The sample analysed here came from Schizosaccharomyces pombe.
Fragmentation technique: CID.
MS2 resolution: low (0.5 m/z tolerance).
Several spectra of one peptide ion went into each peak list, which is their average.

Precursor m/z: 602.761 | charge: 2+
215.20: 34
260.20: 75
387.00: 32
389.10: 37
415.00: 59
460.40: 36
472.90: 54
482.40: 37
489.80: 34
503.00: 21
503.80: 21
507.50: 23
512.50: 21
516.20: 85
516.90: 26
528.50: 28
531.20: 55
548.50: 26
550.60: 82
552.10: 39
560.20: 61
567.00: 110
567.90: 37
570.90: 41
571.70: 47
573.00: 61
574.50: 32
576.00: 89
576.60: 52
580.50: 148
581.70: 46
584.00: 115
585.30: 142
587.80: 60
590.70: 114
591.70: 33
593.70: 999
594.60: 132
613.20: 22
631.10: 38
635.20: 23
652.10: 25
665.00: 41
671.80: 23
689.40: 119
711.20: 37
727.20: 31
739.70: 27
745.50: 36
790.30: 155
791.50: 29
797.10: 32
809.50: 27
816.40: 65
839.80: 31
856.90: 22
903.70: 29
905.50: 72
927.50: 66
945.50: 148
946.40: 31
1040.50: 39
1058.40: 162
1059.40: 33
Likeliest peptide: C[Pyro-carbamidomethyl]VGDTDNAELK
P(correct): 99%
Competing matches: -
Fragment assignments:
y_2: 260.20
y_4: 460.40
y_6: 689.40
y_7: 790.30
y_8: 905.50
b_4: 415.00
b_5: 516.20
b_6: 631.10
b_8: 816.40
b_10: 1058.40
b_6-18: 613.20
b_7-18: 727.20
b_10-18: 1040.50
a_2: 215.20
b_9 or y_9-17: 945.50
parent-18^2+: 593.70
b_10 iso1: 1059.40